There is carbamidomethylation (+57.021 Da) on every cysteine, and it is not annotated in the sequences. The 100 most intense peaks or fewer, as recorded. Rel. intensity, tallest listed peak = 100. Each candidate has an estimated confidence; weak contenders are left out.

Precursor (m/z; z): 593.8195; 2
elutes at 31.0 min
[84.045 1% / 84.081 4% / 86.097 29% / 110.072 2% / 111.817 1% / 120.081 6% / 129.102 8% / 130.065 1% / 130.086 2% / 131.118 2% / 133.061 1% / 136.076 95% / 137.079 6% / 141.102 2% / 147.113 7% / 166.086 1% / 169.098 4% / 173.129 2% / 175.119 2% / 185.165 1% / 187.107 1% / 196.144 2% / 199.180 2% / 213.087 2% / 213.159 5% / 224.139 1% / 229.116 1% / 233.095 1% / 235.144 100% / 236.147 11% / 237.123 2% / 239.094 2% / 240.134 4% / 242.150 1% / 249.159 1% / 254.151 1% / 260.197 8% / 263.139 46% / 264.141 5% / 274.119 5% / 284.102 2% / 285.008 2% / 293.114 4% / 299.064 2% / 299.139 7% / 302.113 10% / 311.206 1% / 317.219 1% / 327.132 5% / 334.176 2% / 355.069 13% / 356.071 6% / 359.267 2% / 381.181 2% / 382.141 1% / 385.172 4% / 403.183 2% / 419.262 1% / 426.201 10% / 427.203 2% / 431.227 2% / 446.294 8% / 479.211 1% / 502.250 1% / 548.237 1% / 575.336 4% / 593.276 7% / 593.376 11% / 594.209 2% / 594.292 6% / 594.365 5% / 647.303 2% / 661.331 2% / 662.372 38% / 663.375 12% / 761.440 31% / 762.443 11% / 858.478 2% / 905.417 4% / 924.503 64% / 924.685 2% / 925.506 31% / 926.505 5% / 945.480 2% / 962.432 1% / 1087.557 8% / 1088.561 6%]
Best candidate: VYYVSESVLK
Reliability: 0.99
Runners-up: none in contention
Modifications: none | Elemental formula: C56H87N11O17 | Precursor error: -3.1 ppm | Explained intensity: 80% | Protein match: 60S ribosome subunit biogenesis protein NIP7 homolog (NEZAVI_LOCUS8533, A0A9P0HB48) | Position in protein: 44-53 | Organism: Nezara viridula | Order not fixed by the main ion series: none
Peak labels:
| m/z | ion |
|---|---|
| 84.045 | Imm-E-H2O |
| 84.081 | Imm-K-NH3 |
| 86.097 | Imm-L/I |
| 129.102 | y1-H2O |
| 130.086 | y1-NH3 |
| 136.076 | Imm-Y |
| 137.079 | Imm-Y iso1 |
| 147.113 | y1 |
| 169.098 | int VS-H2O |
| 185.165 | int VL-CO |
| 187.107 | int VS |
| 213.159 | int VL |
| 235.144 | a2 |
| 236.147 | a2 iso1 |
| 260.197 | y2 |
| 263.139 | b2 |
| 264.141 | b2 iso1 |
| 299.139 | int YY-CO |
| 327.132 | int YY |
| 359.267 | y3 |
| 403.183 | int VSES |
| 426.201 | b3 |
| 427.203 | b3 iso1 |
| 446.294 | y4 |
| 479.211 | int YVSE |
| 575.336 | y5 |
| 662.372 | y6 |
| 663.375 | y6 iso1 |
| 761.440 | y7 |
| 762.443 | y7 iso1 |
| 924.503 | y8 |
| 925.506 | y8 iso1 |
| 926.505 | y8 iso2 |
| 1087.557 | y9 |
| 1088.561 | y9 iso1 |

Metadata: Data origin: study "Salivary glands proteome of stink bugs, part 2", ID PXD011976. The sample comes from Nezara viridula. Conditions of this sample: material: salivary glands; sex and stage: mature female; extract: soluble protein extract, trypsin digest. Protein cleavage by trypsin. The measurements were made on Q Exactive Plus.